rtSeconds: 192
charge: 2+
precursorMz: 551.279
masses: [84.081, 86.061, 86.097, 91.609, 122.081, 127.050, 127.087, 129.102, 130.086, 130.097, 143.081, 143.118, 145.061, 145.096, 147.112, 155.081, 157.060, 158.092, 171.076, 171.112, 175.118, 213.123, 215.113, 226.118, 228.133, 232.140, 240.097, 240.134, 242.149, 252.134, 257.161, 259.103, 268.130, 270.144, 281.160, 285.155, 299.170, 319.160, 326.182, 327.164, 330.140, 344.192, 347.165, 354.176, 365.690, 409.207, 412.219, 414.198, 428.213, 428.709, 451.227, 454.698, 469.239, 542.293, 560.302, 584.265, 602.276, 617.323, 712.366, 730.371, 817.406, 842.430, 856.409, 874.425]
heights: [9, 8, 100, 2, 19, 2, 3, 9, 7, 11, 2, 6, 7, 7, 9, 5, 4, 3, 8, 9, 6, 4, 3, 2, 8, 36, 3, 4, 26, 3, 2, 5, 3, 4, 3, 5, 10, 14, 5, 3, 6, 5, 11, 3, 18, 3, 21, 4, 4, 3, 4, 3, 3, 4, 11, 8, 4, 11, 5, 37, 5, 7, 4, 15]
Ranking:
  GGLGSP[Oxidation]GP[Oxidation]KGDK (0.75)
Peak assignments: y1 = 147.11, y3 = 319.16, y5 = 560.30, y6 = 617.32, y7 = 730.37, y7^2+ = 365.69, y8 = 817.41, y8^2+ = 409.21, y9 = 874.43, b3 = 228.13, b4 = 285.16, y1-H2O = 129.10, y1-NH3 = 130.09, y5-H2O = 542.29, y7-H2O = 712.37, y9-H2O = 856.41, y9-H2O^2+ = 428.71, b5-H2O = 354.18, a4 = 257.16, internal-GS-H2O = 127.05, internal-P[Oxidation]G-CO = 143.08, internal-GL-CO = 143.12, internal-GS = 145.06, internal-P[Oxidation]G = 171.08, internal-GL = 171.11, internal-P[Oxidation]K = 242.15, internal-GP[Oxidation]K = 299.17, internal-P[Oxidation]GP[Oxidation]K = 412.22, internal-P[Oxidation]KGD = 414.20, internal-P[Oxidation]GP[Oxidation]KG = 469.24, internal-P[Oxidation]GP[Oxidation]KGD = 584.27, imm K-NH3 = 84.08, imm L/I = 86.10

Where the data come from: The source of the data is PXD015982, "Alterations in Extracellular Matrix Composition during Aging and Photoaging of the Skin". The sample was prepared from Homo sapiens. Conditions of this sample: material: skin, hip; extract: insoluble ECM fraction (CNBr digest). Proteins were subjected to digestion with trypsin. Instrument of acquisition: LTQ Orbitrap Velos.